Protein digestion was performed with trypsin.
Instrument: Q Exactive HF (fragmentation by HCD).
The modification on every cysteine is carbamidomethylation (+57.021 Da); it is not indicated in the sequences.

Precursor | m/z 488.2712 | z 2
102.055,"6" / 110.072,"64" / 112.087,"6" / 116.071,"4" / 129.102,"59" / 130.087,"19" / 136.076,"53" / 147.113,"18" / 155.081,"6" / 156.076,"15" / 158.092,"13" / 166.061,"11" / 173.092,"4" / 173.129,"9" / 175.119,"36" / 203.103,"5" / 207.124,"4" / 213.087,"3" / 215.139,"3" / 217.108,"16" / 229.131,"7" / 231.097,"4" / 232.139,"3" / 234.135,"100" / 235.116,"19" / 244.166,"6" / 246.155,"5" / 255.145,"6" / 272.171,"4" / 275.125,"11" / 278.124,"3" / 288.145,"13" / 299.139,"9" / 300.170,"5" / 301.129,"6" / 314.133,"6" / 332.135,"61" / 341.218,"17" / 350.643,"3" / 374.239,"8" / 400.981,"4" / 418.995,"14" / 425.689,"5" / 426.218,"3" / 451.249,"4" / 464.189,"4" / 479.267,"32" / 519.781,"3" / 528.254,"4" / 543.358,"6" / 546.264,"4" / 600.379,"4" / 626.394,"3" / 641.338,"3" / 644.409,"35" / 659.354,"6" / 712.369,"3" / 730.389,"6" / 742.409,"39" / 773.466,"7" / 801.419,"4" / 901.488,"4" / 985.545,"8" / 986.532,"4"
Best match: HPD[-18.0106]TLLAAR
Conf.: 80%
Measured neutral mass: 974.528 Da
Assignments:
102.055,"6" = unassigned / 110.072,"64" = imm H / 112.087,"6" = imm R-NH3 / 116.071,"4" = unassigned / 129.102,"59" = unassigned / 130.087,"19" = unassigned / 136.076,"53" = unassigned / 147.113,"18" = unassigned / 155.081,"6" = unassigned / 156.076,"15" = unassigned / 158.092,"13" = y1-NH3 / 166.061,"11" = unassigned / 173.092,"4" = unassigned / 173.129,"9" = unassigned / 175.119,"36" = y1 / 203.103,"5" = unassigned / 207.124,"4" = a2 / 213.087,"3" = unassigned / 215.139,"3" = unassigned / 217.108,"16" = b2-H2O / 229.131,"7" = y2-NH3 / 231.097,"4" = unassigned / 232.139,"3" = unassigned / 234.135,"100" = unassigned / 235.116,"19" = b2 / 244.166,"6" = unassigned / 246.155,"5" = y2 / 255.145,"6" = unassigned / 272.171,"4" = unassigned / 275.125,"11" = unassigned / 278.124,"3" = unassigned / 288.145,"13" = unassigned / 299.139,"9" = unassigned / 300.170,"5" = y3-NH3 / 301.129,"6" = unassigned / 314.133,"6" = unassigned / 332.135,"61" = b3 / 341.218,"17" = unassigned / 350.643,"3" = unassigned / 374.239,"8" = unassigned / 400.981,"4" = unassigned / 418.995,"14" = unassigned / 425.689,"5" = unassigned / 426.218,"3" = unassigned / 451.249,"4" = unassigned / 464.189,"4" = unassigned / 479.267,"32" = prec-H2O++ / 519.781,"3" = unassigned / 528.254,"4" = b5-H2O / 543.358,"6" = y5 / 546.264,"4" = b5 / 600.379,"4" = unassigned / 626.394,"3" = y6-H2O / 641.338,"3" = b6-H2O / 644.409,"35" = y6 / 659.354,"6" = b6 / 712.369,"3" = b7-H2O / 730.389,"6" = b7 / 742.409,"39" = unassigned / 773.466,"7" = unassigned / 801.419,"4" = b8 / 901.488,"4" = unassigned / 985.545,"8" = unassigned / 986.532,"4" = unassigned